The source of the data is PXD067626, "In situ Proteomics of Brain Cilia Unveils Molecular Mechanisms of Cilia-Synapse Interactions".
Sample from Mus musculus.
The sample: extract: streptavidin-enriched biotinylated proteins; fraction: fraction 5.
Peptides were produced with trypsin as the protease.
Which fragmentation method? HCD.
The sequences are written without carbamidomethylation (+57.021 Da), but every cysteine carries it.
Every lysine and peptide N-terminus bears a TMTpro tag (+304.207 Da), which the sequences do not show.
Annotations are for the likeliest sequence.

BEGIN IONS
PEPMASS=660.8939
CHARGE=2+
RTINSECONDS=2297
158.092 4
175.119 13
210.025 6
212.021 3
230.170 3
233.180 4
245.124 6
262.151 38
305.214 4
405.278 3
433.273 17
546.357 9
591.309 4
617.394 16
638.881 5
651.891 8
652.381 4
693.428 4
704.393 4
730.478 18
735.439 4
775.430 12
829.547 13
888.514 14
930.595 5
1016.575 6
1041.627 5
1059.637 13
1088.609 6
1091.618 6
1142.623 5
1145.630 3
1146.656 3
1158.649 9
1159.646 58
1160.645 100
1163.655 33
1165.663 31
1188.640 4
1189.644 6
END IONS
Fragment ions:
175.119: y1+ +R
262.151: y2+ +S
591.309: y5+ +VTE
704.393: y6+ +I
775.430: y7+ +A
888.514: y8+ +I
433.273: b1+ +Q
546.357: b2+ +I
617.394: b3+ +A
730.478: b4+ +I
829.547: b5+ +V
930.595: b6+ +T
1059.637: b7+ +E
158.092: y1-NH3+
245.124: y2-NH3+
1041.627: b7-H2O+
405.278: a1+
651.891: p-H2O++
652.381: p-NH3++
305.214: tag ion
Hits:
1. QIAIVTESR [0.99]
Mods: only the fixed ones | Calculated monoisotopic mass: 1319.7734 Da | Share of listed intensity explained: 41% | Bond coverage: 8 of 8 | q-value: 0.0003 | Observed mass: 1319.773 Da | Order not shown by the fragments: none